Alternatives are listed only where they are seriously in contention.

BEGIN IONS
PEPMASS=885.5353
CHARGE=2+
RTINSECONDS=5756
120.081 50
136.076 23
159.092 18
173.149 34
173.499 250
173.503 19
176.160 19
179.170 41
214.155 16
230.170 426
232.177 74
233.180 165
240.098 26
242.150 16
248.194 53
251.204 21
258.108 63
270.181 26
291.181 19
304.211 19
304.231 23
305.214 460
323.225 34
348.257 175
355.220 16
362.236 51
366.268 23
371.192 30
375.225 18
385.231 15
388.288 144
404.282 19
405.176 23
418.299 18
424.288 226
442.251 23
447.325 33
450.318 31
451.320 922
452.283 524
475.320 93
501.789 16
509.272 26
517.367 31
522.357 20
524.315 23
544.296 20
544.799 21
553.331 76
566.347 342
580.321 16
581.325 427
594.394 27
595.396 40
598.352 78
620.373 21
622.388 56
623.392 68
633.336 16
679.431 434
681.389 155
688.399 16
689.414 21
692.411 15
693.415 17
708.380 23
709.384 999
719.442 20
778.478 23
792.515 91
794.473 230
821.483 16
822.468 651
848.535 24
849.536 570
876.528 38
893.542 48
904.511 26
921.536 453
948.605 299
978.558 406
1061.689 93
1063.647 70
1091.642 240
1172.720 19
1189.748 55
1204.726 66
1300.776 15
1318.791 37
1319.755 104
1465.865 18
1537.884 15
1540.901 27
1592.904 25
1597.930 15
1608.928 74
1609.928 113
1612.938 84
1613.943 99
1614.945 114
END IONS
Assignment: [TMTpro]-FEQIVGILDK[TMTpro] - 99%
Chemical formula: C70[13C]14H138N14[15N]4O22; Matched intensity: 72%; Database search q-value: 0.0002; Protein match: Ephrin type-A receptor 7 (Epha7, P54759); Stretches of unproven order: none
Peaks accounted for: imm. F 120.081, int QI-CO 214.155, int EQ-H2O 240.098, int QI 242.150, int EQ 258.108, int IVG 270.181, intact tag 305.214, int EQI 371.192, a(1)+ 424.288, y(1)+ 451.320, b(1)+ 452.283, a(2)+ 553.331, y(2)+ 566.347, b(2)+ 581.325, y(3)+ 679.431, a(3)+ 681.389, b(3)+ 709.384, y(4)+ 792.515, a(4)+ 794.473, b(4)+ 822.468, y(5)+ 849.536, p-H2O++ 876.528, a(5)+ 893.542, b(5)-NH3+ 904.511, b(5)+ 921.536, y(6)+ 948.605, b(6)+ 978.558, y(7)+ 1061.689, a(7)+ 1063.647, b(7)+ 1091.642, y(8)-NH3+ 1172.720, y(8)+ 1189.748, b(8)+ 1204.726, y(9)-H2O+ 1300.776, y(9)+ 1318.791, b(9)+ 1319.755

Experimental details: Species: Rattus norvegicus. The digestion used trypsin. For these measurements the instrument was Orbitrap Fusion and fragmentation was done by HCD.